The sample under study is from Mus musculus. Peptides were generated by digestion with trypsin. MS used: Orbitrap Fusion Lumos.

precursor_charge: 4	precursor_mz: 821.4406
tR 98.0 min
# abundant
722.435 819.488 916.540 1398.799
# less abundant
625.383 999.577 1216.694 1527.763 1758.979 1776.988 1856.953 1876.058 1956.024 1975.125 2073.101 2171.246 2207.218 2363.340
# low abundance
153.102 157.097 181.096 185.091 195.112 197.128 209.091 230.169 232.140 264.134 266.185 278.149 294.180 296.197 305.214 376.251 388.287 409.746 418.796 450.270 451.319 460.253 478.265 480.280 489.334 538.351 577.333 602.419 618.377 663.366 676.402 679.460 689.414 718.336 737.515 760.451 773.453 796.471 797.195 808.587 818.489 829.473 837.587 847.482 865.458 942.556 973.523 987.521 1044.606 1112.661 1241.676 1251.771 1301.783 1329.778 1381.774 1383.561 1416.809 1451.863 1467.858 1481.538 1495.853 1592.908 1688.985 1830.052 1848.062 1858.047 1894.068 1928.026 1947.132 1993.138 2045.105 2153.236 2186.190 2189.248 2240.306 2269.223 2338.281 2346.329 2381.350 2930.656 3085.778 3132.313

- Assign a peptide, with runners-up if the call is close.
  (+304.21)-AILSEQNRIS(+79.97)PPPSVVLT(+79.97)PPPSSK(+304.21)
Confidence in the match: 99%
Not ruled out: none

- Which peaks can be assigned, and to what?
  * 157.097 = int(PS-CO)
* 185.091 = int(PS)
* 195.112 = int(PP)
* 305.214 = cleaved tag
* 376.251 = b1
* 451.319 = y1
* 478.265 = int(PPPSV)
* 480.280 = int(PPSVV)
* 489.334 = b2
* 538.351 = y2
* 577.333 = int(PPPSVV)
* 602.419 = b3
* 625.383 = y3
* 722.435 = y4
* 796.471 = y13-H3PO4++
* 818.489 = b5
* 819.488 = y5
* 916.540 = y6
* 987.521 = b15++
* 999.577 = y7-H3PO4
* 1044.606 = b17-H3PO4++
* 1112.661 = y8-H3PO4
* 1216.694 = b8
* 1301.783 = a9
* 1329.778 = b9
* 1398.799 = b10-H3PO4
* 1495.853 = b11-H3PO4
* 1592.908 = b12-H3PO4
* 1688.985 = y14-H3PO4
* 1776.988 = b14-H3PO4
* 1856.953 = b14-H2O
* 1876.058 = b15-H3PO4
* 1956.024 = b15-H2O
* 1975.125 = b16-H3PO4
* 2045.105 = a16
* 2073.101 = b16
* 2186.190 = b17
* 2269.223 = b18-H3PO4

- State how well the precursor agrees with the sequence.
  The calculated m/z equals 821.4403; accordingly, the error equals +0.3 ppm.

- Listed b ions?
  b1, b2, b3, b5, b8, b9, b15, b16 and b17.